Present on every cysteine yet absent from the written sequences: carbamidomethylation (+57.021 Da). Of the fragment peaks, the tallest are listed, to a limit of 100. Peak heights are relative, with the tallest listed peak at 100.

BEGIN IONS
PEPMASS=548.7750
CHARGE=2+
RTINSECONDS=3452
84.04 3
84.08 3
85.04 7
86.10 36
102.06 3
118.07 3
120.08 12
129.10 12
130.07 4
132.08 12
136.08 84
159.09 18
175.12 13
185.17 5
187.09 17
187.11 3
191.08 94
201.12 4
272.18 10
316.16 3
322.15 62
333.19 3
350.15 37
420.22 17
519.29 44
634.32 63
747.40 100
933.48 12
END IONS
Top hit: YWIDVSGTR
Match confidence: high
Runners-up: none
PTMs: none | Molecular formula: C50H73N13O15 | Theoretical neutral mass: 1095.5349 Da | Precursor mass error: +0.5 ppm | Share of listed intensity explained: 72% | Observed mass: 1095.535 Da | Order taken from the database: G7-T8
Ions assigned: 175.12: y1, 333.19: y3, 420.22: y4, 519.29: y5, 634.32: y6, 747.40: y7, 933.48: y8, 350.15: b2, 316.16: y3-NH3, 322.15: a2, 86.10: immonium L/I, 136.08: immonium Y, 159.09: immonium W

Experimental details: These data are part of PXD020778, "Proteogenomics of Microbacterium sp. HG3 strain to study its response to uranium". The origin of the sample is Microbacterium sp. The sample: strain: HG3. Protein cleavage by trypsin. Source instrument: Q Exactive HF.